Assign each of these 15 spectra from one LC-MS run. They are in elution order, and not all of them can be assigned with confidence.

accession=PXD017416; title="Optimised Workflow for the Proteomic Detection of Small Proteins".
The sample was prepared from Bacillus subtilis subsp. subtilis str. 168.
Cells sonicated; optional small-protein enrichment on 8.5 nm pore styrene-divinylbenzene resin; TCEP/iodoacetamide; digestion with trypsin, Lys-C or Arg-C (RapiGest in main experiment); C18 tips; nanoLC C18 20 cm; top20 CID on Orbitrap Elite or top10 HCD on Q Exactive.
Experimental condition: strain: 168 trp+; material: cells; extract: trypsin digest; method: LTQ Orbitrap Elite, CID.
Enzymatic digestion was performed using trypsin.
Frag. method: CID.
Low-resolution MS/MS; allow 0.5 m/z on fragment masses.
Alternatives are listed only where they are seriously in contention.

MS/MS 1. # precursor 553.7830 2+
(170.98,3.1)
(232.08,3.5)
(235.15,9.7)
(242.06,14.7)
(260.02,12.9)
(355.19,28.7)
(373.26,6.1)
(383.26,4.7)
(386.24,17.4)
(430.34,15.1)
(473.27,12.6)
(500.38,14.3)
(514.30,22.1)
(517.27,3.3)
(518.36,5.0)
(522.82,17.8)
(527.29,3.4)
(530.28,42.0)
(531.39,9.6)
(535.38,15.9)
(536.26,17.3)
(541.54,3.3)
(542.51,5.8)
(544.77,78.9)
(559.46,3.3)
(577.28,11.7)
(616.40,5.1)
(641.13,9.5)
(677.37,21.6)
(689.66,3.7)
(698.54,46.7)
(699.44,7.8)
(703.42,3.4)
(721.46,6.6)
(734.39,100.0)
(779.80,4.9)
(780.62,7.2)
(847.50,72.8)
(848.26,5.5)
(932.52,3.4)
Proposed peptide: [+57.0215]-TTIGFGSPNR
Confidence: 65%
Next best: none
Assigned peaks: 232.08 (a2), 242.06 (b2-H2O), 260.02 (b2), 355.19 (b3-H2O), 373.26 (b3), 386.24 (y3), 430.34 (b4), 473.27 (y4), 530.28 (y5), 531.39 (y5 13C), 544.77 (precursor-H2O++), 559.46 (b5-H2O), 577.28 (b5), 616.40 (b6-H2O), 677.37 (y6), 703.42 (b7-H2O), 721.46 (b7), 734.39 (y7), 847.50 (y8), 932.52 (b9)

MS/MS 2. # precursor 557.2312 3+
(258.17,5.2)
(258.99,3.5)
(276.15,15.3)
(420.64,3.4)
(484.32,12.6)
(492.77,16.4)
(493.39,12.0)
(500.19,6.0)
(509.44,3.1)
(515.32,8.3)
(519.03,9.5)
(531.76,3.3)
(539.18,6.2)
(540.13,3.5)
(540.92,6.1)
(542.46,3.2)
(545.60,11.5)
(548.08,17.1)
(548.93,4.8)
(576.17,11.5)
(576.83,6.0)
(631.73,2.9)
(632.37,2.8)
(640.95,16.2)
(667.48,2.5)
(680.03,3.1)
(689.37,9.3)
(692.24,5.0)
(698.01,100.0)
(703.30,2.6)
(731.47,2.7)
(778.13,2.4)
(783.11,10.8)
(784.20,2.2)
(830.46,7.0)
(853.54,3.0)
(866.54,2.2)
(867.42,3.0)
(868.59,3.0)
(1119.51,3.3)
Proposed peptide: DC[+57.0215]NEAIHYFEDEK
Confidence: 99%
Next best: none
PTMs: carbamidomethylation on C2
Bond coverage: 6 of 12
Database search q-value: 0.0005
Assigned peaks: 276.15 (y2 or b2), 420.64 (b7++), 484.32 (y7++), 493.39 (b8-H2O++), 519.03 (b4 or y12+++), 540.92 (y8++), 576.17 (y9++ or b9++), 640.95 (y10++), 667.48 (y5), 698.01 (y11++ or b11++), 703.30 (b6), 778.13 (y12++), 830.46 (y6)

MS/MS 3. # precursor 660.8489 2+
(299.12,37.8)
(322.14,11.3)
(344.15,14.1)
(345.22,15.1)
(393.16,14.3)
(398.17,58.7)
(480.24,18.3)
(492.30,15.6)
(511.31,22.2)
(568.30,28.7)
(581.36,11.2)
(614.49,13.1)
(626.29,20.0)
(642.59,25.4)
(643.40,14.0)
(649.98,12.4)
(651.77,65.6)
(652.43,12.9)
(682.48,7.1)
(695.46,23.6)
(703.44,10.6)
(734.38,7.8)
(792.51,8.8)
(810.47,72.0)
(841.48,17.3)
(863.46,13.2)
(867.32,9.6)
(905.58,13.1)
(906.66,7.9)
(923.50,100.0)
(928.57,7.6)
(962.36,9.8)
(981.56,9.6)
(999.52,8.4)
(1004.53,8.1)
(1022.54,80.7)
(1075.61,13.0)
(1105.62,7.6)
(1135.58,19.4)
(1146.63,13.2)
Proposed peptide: [+57.0215]-GAIVIDNTSAFR
Confidence: 75%
Next best: none
Assigned peaks: 299.12 (b3), 322.14 (y2), 393.16 (y3), 398.17 (b4), 480.24 (y4), 511.31 (b5), 568.30 (y10++), 581.36 (y5), 626.29 (b6), 651.77 (precursor-H2O++), 695.46 (y6), 810.47 (y7), 841.48 (b8), 923.50 (y8), 928.57 (b9), 981.56 (b10-H2O), 999.52 (b10), 1004.53 (y9-H2O), 1022.54 (y9), 1135.58 (y10), 1146.63 (b11)

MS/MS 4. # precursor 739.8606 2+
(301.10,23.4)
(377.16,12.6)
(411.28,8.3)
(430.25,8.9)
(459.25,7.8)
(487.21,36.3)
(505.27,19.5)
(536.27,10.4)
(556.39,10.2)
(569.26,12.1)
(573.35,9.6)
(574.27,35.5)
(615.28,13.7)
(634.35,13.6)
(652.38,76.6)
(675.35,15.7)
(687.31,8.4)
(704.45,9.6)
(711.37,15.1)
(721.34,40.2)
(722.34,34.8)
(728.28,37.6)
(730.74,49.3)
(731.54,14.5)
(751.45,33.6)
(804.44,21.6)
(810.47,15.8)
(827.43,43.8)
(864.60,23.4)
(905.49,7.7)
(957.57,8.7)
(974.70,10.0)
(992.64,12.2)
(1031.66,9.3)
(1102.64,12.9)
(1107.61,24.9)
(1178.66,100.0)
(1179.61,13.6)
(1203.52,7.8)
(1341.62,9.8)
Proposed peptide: [+57.0215]-NEADQLVFQTEK
Confidence: 70%
Next best: none
Assigned peaks: 301.10 (b2), 377.16 (y3), 459.25 (a4), 487.21 (b4), 505.27 (y4), 615.28 (b5), 634.35 (y5-H2O), 652.38 (y5), 711.37 (b6-NH3), 728.28 (b6), 730.74 (precursor-H2O++), 751.45 (y6), 810.47 (b7-NH3), 827.43 (b7), 864.60 (y7), 992.64 (y8), 1102.64 (b9), 1107.61 (y9), 1178.66 (y10), 1179.61 (y10 13C), 1203.52 (b10)

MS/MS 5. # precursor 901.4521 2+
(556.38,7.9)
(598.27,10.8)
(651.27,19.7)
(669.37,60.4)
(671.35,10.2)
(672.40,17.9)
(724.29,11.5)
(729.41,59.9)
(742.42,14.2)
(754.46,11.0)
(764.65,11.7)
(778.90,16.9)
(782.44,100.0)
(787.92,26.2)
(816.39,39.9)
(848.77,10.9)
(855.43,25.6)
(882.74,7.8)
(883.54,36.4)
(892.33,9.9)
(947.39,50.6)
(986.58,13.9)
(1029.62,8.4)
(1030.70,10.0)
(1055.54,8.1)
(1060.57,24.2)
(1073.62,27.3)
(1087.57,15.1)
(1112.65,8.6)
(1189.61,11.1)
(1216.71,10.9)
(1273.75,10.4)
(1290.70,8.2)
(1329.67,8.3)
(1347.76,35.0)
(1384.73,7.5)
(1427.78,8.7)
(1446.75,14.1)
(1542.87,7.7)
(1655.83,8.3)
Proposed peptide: [+57.0215]-GIQVGTEIMSGPEADIK
Confidence: 65%
Next best: none
Assigned peaks: 672.40 (y6), 724.29 (b7-H2O or y14++), 729.41 (y7), 742.42 (b7), 778.90 (y15-H2O++), 787.92 (y15++), 816.39 (y8), 855.43 (b8), 892.33 (precursor-H2O++), 947.39 (y9), 986.58 (b9), 1055.54 (b10-H2O), 1060.57 (y10), 1073.62 (b10), 1112.65 (b11-H2O), 1189.61 (y11), 1290.70 (y12), 1329.67 (y13-H2O), 1347.76 (y13), 1427.78 (b14), 1446.75 (y14), 1542.87 (b15), 1655.83 (b16)

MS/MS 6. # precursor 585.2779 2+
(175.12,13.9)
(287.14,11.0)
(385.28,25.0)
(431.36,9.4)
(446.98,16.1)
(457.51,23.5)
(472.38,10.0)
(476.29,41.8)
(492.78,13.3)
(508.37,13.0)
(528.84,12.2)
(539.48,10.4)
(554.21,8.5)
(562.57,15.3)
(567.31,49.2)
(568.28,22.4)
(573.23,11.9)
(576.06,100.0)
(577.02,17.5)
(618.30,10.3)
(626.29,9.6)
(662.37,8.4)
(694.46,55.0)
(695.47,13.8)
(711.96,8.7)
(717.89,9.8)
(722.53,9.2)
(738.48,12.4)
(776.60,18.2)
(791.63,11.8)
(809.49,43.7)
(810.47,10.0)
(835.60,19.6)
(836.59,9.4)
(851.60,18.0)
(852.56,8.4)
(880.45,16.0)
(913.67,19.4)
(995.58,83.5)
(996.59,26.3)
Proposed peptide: [+57.0215]-FRDWFADR
Confidence: 50%
Next best: FRD[+57.0215]WFADR (15%)
Assigned peaks (best match): 175.12 (y1), 476.29 (b3), 508.37 (y4), 576.06 (precursor-H2O++), 662.37 (b4), 694.46 (y5), 695.47 (y5 13C), 809.49 (y6), 810.47 (y6 13C), 880.45 (b6), 995.58 (b7), 996.59 (b7 13C)

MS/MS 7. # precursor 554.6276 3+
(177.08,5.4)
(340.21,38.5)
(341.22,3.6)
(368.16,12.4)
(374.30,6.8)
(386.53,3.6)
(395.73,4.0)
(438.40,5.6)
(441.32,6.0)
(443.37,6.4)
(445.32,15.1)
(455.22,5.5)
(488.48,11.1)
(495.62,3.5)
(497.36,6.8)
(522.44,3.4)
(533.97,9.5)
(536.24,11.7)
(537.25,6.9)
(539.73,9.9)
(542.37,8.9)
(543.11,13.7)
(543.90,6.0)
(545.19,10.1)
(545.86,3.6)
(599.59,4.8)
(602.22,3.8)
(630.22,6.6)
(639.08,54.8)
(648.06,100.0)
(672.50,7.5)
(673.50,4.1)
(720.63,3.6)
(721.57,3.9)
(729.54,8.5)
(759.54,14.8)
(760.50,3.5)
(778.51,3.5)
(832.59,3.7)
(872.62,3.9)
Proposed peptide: [+57.0215]-FYPHTSISNLAGIGK
Confidence: 70%
Next best: none
Assigned peaks: 177.08 (a1), 340.21 (a2), 368.16 (b2), 374.30 (y4), 395.73 (b6++), 445.32 (y5), 599.59 (y12++), 602.22 (b4), 639.08 (y13-H2O++), 648.06 (y13++), 672.50 (y7), 729.54 (y14++), 759.54 (y8), 760.50 (y8 13C), 872.62 (y9)

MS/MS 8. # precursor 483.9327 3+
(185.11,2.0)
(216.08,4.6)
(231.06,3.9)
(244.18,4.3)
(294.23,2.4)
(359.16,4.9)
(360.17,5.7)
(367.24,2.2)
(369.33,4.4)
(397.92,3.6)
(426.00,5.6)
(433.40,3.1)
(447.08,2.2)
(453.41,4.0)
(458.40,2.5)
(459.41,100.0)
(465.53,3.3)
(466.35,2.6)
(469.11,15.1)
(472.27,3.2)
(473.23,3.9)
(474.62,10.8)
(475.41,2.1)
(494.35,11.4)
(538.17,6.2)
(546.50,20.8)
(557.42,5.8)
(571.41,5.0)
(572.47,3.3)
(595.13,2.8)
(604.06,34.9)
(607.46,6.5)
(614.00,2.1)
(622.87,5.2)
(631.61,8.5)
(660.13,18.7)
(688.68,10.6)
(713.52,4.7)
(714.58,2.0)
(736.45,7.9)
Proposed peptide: [+57.0215]-WDLQHGVVTIPK
Confidence: 70%
Next best: none
Assigned peaks: 216.08 (a1), 359.16 (b2), 397.92 (b6++), 426.00 (y8++), 458.40 (y4), 472.27 (b3), 546.50 (y10++), 557.42 (y5), 604.06 (y11++ or b10++), 713.52 (y7), 714.58 (y7 13C)

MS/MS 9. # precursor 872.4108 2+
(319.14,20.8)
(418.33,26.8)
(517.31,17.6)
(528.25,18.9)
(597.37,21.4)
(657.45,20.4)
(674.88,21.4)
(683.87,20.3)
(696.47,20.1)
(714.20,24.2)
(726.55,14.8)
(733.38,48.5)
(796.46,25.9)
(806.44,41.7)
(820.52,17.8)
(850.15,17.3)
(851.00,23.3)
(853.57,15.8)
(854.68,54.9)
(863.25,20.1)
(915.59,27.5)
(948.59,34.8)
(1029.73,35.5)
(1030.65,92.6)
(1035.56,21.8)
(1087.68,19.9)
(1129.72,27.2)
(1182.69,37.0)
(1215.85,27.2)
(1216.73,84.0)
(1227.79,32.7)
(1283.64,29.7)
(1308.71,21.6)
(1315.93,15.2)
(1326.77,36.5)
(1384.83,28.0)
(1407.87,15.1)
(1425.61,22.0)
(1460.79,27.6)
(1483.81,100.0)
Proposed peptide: [+26.0157]-EKPEFYQSFTTVQN
Confidence: 90%
Next best: none
PTMs: an acetaldehyde adduct on the N-terminus
Bond coverage: 10 of 13
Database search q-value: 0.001
Assigned peaks: 657.45 (b5), 796.46 (y7), 806.44 (b13++), 820.52 (b6), 948.59 (b7), 1035.56 (b8), 1087.68 (y9), 1182.69 (b9), 1283.64 (b10), 1384.83 (b11), 1460.79 (y12), 1483.81 (b12)

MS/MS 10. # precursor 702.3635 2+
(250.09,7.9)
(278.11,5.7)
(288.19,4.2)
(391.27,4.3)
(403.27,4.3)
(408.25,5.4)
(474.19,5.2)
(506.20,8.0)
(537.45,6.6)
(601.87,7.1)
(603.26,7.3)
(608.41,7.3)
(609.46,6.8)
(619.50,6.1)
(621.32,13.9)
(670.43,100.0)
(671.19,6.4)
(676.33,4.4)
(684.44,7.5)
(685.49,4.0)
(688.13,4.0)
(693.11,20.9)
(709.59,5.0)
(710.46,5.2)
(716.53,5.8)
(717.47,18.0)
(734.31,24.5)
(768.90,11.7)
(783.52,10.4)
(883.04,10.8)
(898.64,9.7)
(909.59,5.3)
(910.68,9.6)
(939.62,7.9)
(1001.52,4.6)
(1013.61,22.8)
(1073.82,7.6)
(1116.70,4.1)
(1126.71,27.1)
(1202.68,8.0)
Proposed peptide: [+57.0215]-GYLDDIPVADIR
Confidence: 65%
Next best: none
Assigned peaks: 250.09 (a2), 278.11 (b2), 288.19 (y2), 391.27 (b3), 403.27 (y3), 474.19 (y4), 506.20 (b4), 603.26 (b5-H2O), 621.32 (b5), 670.43 (y6), 693.11 (precursor-H2O++), 734.31 (b6), 783.52 (y7), 898.64 (y8), 1001.52 (b9), 1013.61 (y9), 1116.70 (b10), 1126.71 (y10)

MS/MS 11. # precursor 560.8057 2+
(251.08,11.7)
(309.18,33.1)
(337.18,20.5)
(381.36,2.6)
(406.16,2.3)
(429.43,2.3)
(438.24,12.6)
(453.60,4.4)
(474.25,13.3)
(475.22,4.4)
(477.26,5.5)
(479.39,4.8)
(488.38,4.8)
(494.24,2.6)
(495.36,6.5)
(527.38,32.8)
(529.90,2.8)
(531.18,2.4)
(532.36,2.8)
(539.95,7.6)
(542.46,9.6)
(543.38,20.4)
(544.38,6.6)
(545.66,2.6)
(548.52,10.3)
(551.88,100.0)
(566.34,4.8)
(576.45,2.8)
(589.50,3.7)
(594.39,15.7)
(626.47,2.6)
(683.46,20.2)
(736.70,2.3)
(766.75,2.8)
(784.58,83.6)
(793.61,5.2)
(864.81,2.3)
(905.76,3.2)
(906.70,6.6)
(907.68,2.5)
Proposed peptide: [+26.0157]-YFTGVPSPVK
Confidence: 35%
Next best: none
Assigned peaks: 309.18 (a2), 337.18 (b2), 438.24 (b3), 477.26 (b4-H2O), 495.36 (b4), 527.38 (y5), 551.88 (precursor-H2O++), 566.34 (a5), 576.45 (b5-H2O), 594.39 (b5), 626.47 (y6), 683.46 (y7), 784.58 (y8)

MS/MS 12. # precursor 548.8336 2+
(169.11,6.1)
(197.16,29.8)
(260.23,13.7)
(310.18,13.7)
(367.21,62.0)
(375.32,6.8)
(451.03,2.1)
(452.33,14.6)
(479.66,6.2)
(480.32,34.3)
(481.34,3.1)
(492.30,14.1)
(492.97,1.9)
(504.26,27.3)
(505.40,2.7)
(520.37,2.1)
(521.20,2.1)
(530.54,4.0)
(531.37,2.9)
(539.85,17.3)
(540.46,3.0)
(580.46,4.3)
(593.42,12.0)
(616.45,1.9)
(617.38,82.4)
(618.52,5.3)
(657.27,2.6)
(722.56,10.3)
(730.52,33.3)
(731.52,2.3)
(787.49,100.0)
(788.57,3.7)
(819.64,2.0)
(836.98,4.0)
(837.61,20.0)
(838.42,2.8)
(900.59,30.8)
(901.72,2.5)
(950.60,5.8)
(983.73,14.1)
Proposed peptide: [+26.0157]-LGLGLIEDIK
Confidence: 85%
Next best: none
PTMs: an acetaldehyde adduct on the N-terminus
Bond coverage: 8 of 9
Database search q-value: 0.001
Assigned peaks: 169.11 (a2), 197.16 (b2), 260.23 (y2), 310.18 (b3), 367.21 (b4), 375.32 (y3), 451.03 (y8++), 452.33 (a5), 480.32 (b5), 481.34 (b5 13C), 504.26 (y4), 505.40 (y4 13C), 539.85 (precursor-H2O++), 593.42 (b6), 617.38 (y5), 618.52 (y5 13C), 722.56 (b7), 730.52 (y6), 731.52 (y6 13C), 787.49 (y7), 788.57 (y7 13C), 819.64 (b8-H2O), 837.61 (b8), 838.42 (b8 13C), 900.59 (y8), 901.72 (y8 13C), 950.60 (b9)

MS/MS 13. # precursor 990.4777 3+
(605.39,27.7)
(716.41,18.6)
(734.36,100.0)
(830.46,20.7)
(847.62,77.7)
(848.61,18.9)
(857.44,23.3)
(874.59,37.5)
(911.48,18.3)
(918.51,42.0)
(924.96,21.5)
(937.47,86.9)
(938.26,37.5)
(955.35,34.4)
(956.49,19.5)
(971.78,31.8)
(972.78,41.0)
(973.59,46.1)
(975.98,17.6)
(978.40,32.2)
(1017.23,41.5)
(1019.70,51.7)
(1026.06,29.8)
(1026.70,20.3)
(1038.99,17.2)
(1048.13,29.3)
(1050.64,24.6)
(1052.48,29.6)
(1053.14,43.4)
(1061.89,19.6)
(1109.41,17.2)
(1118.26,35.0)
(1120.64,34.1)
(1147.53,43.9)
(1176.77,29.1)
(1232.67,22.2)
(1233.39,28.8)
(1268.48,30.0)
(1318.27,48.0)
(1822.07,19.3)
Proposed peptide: AFINGNTGVVFGEWSEIQTAIEENQSK isolated at M+1
Confidence: 70%
Next best: AFINGNTGVVFGEWSEIQ[+0.9840]TAIEENQSK (5%); AFIN[+0.9840]GNTGVVFGEWSEIQTAIEENQSK (5%)
Assigned peaks (best match): 605.39 (y5), 716.41 (y6-H2O), 734.36 (y6), 830.46 (y7-NH3), 847.62 (y7), 848.61 (y7 13C), 857.44 (b9-NH3), 874.59 (b9), 911.48 (b17++), 918.51 (y8), 924.96 (y16++), 973.59 (b10), 1017.23 (b19-H2O++), 1019.70 (y9), 1026.06 (b19++), 1038.99 (y18-H2O++), 1048.13 (y18++), 1061.89 (b20++), 1109.41 (b21-H2O++), 1118.26 (b21++), 1120.64 (b11), 1147.53 (y10), 1176.77 (y21++), 1822.07 (b17)

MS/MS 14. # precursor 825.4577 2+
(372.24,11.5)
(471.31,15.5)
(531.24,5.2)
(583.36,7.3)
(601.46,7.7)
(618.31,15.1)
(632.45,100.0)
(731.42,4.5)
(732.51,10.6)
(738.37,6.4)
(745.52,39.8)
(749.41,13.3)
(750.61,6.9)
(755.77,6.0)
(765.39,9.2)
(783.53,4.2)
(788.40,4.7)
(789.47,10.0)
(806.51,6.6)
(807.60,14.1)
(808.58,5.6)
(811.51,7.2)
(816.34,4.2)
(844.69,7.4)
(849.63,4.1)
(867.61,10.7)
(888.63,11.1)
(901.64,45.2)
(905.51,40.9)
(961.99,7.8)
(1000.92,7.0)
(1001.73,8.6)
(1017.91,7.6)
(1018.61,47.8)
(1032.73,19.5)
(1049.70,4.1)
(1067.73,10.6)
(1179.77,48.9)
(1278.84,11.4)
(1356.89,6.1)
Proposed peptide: [+57.0215]-SNLVFMGVLPLQFK
Confidence: 65%
Next best: none
Assigned peaks: 372.24 (b3), 471.31 (b4), 601.46 (b5-NH3), 618.31 (b5), 632.45 (y5), 731.42 (b6-H2O), 732.51 (b6-NH3), 745.52 (y6), 749.41 (b6), 750.61 (b6 13C), 788.40 (b7-H2O), 789.47 (b7-NH3), 806.51 (b7), 844.69 (y7), 888.63 (b8-NH3), 901.64 (y8), 905.51 (b8), 1018.61 (b9), 1032.73 (y9), 1179.77 (y10), 1278.84 (y11), 1356.89 (b12)

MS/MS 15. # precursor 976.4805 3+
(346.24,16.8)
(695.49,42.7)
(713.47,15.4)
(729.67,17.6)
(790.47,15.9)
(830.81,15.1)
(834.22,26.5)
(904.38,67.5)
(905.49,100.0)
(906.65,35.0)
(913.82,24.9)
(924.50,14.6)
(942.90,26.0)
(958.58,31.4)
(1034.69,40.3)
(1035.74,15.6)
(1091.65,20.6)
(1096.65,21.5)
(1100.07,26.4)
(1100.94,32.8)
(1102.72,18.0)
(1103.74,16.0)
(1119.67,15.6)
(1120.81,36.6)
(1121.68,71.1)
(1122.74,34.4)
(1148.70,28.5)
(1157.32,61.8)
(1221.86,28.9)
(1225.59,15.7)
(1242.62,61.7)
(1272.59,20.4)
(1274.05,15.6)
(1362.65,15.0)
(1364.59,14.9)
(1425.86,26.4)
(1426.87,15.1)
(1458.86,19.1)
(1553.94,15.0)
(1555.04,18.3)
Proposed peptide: TVMIGINPFEGLWSNFSEPISEGFQK
Confidence: 90%
Next best: none
PTMs: none
Bond coverage: 10 of 25
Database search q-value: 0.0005
Assigned peaks: 695.49 (y6), 790.47 (y7-H2O), 830.81 (b15++), 904.38 (b16++), 905.49 (y8), 906.65 (y8 13C), 913.82 (y16++), 1034.69 (y9), 1035.74 (y9 13C), 1100.07 (y19++), 1102.72 (b10), 1103.74 (b10 13C), 1121.68 (y10), 1122.74 (y10 13C), 1157.32 (y20++), 1364.59 (y24++), 1458.86 (b13)